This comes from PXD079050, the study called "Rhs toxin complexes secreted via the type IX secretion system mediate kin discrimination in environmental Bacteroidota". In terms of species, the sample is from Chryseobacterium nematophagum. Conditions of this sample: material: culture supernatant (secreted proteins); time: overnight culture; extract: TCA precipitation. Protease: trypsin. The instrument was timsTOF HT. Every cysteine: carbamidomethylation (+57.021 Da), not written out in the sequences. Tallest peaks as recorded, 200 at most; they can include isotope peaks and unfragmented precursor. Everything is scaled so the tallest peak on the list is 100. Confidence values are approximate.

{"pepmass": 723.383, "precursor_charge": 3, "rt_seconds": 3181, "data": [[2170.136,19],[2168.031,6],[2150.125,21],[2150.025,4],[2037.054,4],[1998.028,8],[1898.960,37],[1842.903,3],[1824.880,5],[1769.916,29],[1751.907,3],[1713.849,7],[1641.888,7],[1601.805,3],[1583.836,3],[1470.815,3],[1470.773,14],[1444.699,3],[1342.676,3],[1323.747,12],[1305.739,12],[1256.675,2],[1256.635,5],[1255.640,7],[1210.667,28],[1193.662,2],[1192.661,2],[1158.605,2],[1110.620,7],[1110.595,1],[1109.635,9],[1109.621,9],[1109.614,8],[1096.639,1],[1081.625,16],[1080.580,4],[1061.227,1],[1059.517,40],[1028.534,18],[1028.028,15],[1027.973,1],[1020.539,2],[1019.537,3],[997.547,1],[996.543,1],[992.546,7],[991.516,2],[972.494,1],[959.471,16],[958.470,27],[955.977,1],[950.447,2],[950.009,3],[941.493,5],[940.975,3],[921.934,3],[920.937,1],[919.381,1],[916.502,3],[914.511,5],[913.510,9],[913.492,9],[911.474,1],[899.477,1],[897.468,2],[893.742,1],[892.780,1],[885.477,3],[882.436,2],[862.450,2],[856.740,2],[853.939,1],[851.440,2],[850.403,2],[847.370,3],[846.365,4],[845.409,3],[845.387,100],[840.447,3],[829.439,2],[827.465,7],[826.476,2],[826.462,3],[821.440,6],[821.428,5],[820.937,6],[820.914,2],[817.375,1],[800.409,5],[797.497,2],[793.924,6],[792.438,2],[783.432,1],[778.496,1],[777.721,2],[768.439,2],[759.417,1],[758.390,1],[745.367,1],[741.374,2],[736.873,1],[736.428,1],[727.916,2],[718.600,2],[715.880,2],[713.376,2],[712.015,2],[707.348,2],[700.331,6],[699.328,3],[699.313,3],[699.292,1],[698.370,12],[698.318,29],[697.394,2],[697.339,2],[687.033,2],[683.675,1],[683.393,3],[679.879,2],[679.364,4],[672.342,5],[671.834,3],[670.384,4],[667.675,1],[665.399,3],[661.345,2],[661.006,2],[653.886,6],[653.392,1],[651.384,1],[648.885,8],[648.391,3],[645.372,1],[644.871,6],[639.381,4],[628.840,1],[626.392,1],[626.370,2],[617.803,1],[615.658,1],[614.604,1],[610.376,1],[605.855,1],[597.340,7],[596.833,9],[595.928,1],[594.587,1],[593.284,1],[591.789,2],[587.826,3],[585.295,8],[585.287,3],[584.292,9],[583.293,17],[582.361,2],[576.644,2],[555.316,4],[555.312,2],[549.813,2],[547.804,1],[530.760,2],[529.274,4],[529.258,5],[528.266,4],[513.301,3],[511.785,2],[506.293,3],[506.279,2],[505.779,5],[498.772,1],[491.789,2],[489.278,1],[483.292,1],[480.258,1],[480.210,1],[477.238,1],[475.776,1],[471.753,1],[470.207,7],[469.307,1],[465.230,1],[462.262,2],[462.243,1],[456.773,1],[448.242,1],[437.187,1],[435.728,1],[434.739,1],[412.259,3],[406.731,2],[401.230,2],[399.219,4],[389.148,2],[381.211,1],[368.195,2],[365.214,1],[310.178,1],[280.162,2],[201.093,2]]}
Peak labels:
- y2 +YK, 310.178
- y3 +C, 470.207
- y4 +I, 583.293
- y5 +D, 698.318
- y6 +F, 845.387
- y7 +I, 958.470
- y8 +T, 1059.517
- y10 +PV, 1255.640
- y11 +S, 1342.676
- y11++, 671.834
- y12 +K, 1470.773
- y13 +I, 1583.836
- y13++, 792.438
- y14++ +G, 820.937
- y15 +E, 1769.916
- y16 +E, 1898.960
- y17 +V, 1998.028
- y18++ +G, 1028.028
- b4, 399.219
- b5 +E, 528.266
- b6 +G, 585.287
- b7 +I, 698.370
- b8 +K, 826.462
- b9 +S, 913.492
- b10++ +P, 505.779
- b11 +V, 1109.621
- b11++, 555.312
- b12 +T, 1210.667
- b13 +I, 1323.747
- b14 +F, 1470.815
- y13-H2O++, 783.432
- y15-H2O, 1751.907
- y16-H2O++, 940.975
- y18-H2O, 2037.054
- b4-H2O, 381.211
- b9-H2O++, 448.242
- b10-H2O, 992.546
- b12-H2O, 1192.661
- b12-H2O++, 596.833
- b13-H2O, 1305.739
- a11, 1081.625
- DIC internal, 389.148
- ICY internal, 437.187
- TIFD internal, 477.238
- b10++ isotope, 506.279
- y4 isotope, 584.292
- y11++ isotope, 672.342
- y14++ isotope, 821.440
- y7 isotope, 959.471
- y18++ isotope, 1028.534
- b11 isotope, 1110.620
- b12-H2O isotope, 1193.662
- y10 isotope, 1256.635
First choice: LGVEEGIKSPVTIFDICYK (secure, 99%)
PTMs: only the fixed ones | Chemical formula: C99H158N22O30S | Monoisotopic mass: 2167.1235 Da | Explained intensity: 59% | Bond coverage: 17 of 18 | Protein match: Phosphoribosylaminoimidazole-succinocarboxamide synthase (purC, A0A3M7TIC6) | Protein positions: 105-123 | Protein's organism: Chryseobacterium nematophagum | Neutral mass: 2167.127 Da